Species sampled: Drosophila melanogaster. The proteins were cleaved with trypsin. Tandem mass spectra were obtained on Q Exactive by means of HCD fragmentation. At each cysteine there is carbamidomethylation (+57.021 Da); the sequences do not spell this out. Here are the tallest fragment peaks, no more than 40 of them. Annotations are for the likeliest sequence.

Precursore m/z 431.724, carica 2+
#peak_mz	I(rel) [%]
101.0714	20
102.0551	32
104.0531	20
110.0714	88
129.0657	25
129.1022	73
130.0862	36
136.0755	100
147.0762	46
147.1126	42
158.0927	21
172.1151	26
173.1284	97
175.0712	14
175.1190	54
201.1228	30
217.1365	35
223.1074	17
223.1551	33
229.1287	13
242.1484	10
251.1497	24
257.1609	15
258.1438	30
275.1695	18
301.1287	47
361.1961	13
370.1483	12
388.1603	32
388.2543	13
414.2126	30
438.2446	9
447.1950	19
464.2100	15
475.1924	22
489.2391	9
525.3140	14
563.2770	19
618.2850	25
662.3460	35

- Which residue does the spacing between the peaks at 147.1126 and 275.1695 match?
  The spacing of 128.0569 matches glutamine (Q), whose residue mass is 128.0586.

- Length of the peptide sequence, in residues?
  Its length is 7 residues.

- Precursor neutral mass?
  Applying (m/z − 1.00728) × 2 yields 861.433 Da.

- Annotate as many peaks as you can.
  - 147.1126: y1 +K
- 275.1695: y2 +Q
- 388.2543: y3 +I
- 525.3140: y4 +H
- 175.0712: b2 +SS
- 475.1924: b4 +YH
- 129.1022: y1-H2O
- 130.0862: y1-NH3
- 257.1609: y2-H2O
- 258.1438: y2-NH3
- 147.0762: a2
- 447.1950: a4
- 370.1483: internal SYH-H2O
- 388.1603: internal SYH
- 414.2126: internal YHI
- 101.0714: imm Q
- 110.0714: imm H
- 136.0755: imm Y

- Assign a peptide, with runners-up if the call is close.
  SSYHIQK - good, 95%

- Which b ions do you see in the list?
  b2 and b4.

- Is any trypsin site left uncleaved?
  Count: 0.